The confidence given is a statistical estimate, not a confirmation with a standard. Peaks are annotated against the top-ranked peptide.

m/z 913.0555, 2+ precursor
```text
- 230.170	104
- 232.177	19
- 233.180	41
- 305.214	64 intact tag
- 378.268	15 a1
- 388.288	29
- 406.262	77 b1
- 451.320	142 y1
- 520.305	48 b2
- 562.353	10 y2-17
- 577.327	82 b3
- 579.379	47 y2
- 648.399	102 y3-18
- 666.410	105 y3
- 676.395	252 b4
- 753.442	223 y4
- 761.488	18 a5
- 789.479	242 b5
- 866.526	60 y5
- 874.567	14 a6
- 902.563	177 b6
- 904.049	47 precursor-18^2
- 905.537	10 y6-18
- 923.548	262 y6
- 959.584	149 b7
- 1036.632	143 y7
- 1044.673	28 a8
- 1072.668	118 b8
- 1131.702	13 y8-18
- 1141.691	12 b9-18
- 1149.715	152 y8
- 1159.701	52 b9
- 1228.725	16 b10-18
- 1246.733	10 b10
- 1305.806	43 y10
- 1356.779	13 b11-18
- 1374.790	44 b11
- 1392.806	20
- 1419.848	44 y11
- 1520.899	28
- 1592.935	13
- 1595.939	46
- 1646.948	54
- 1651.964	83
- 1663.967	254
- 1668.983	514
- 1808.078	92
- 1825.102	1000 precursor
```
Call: [TMTpro]-TNGVLLGISSQK[TMTpro] (prob. 99%)
Theoretical neutral mass: 1824.0966 Da; Precursor mass error: -0.1 ppm; Explained intensity: 75%; Bond coverage: 11 of 11; From protein: Laminin subunit alpha-2 (LAMA2, A0A9F5ICV6); Protein's organism: Python bivittatus; Precursor neutral mass: 1824.096 Da; Order not fixed by the main ion series: none

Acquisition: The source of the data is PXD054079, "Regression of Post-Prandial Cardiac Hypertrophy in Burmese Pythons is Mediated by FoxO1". The analysed material came from Python bivittatus. Recorded for this sample: material: heart ventricle tissue; mixed: pooled feeding timepoints (TMT multiplex). For digestion, trypsin was used. Tandem mass spectra were obtained on Q Exactive HF-X. Peaks come from MaxQuant's processed lists, in which most multiply charged fragments are given as 1+.